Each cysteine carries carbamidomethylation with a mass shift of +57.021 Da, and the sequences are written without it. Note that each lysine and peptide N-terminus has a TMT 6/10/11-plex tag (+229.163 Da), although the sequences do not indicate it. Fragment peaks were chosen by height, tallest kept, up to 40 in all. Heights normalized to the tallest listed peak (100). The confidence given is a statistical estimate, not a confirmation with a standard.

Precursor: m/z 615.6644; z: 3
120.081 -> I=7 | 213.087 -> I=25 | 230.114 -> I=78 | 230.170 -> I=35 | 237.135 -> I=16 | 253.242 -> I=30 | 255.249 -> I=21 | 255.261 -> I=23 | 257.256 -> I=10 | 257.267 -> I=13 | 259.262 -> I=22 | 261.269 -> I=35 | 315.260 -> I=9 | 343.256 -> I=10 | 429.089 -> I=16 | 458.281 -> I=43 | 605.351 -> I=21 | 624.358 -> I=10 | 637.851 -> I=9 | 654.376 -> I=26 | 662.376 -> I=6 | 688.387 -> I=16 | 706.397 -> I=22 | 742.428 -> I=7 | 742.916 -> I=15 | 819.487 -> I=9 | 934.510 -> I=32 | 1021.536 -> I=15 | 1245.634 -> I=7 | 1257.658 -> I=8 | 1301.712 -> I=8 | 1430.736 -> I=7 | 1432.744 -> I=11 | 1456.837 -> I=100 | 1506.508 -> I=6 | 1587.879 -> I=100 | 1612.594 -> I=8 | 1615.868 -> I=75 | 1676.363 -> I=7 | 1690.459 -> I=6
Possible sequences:
#1 IDFTLDSPRPLMPN, confident, 99%
Modified residues: only the fixed ones; Molecular formula: C80[13C]4H134N19[15N]O24S; Calculated mass: 1843.9705 Da; Error: +0.5 ppm; Backbone bonds with an ion: 10 of 13; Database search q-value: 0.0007; Specificity: one end was not made by the enzyme
Peaks accounted for:
120.081 -> I=7 "immonium F" | 213.087 -> I=25 "y2-NH3" | 230.114 -> I=78 "y2" | 230.170 -> I=35 "cleaved tag" | 237.135 -> I=16 "?" | 253.242 -> I=30 "?" | 255.249 -> I=21 "?" | 255.261 -> I=23 "?" | 257.256 -> I=10 "?" | 257.267 -> I=13 "?" | 259.262 -> I=22 "?" | 261.269 -> I=35 "?" | 315.260 -> I=9 "a1" | 343.256 -> I=10 "b1" | 429.089 -> I=16 "?" | 458.281 -> I=43 "b2" | 605.351 -> I=21 "b3" | 624.358 -> I=10 "?" | 637.851 -> I=9 "b9++" | 654.376 -> I=26 "?" | 662.376 -> I=6 "?" | 688.387 -> I=16 "b4-H2O" | 706.397 -> I=22 "b4" | 742.428 -> I=7 "?" | 742.916 -> I=15 "b11++" | 819.487 -> I=9 "b5" | 934.510 -> I=32 "b6" | 1021.536 -> I=15 "b7" | 1245.634 -> I=7 "?" | 1257.658 -> I=8 "b9-NH3" | 1301.712 -> I=8 "?" | 1430.736 -> I=7 "?" | 1432.744 -> I=11 "?" | 1456.837 -> I=100 "?" | 1506.508 -> I=6 "?" | 1587.879 -> I=100 "a12" | 1612.594 -> I=8 "?" | 1615.868 -> I=75 "b12" | 1676.363 -> I=7 "?" | 1690.459 -> I=6 "?"

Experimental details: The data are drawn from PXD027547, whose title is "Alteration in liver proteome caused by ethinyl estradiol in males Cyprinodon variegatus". The sample originates from Cyprinodon variegatus. Experimental condition: run type: fraction series; material: liver; sex: male; TMT mix: 5 ethinyl estradiol 100 ng/L pools and 5 solvent control (DMSO) pools; time: 7 days exposure. The digesting enzyme was trypsin. For these measurements the instrument was LTQ Orbitrap Elite.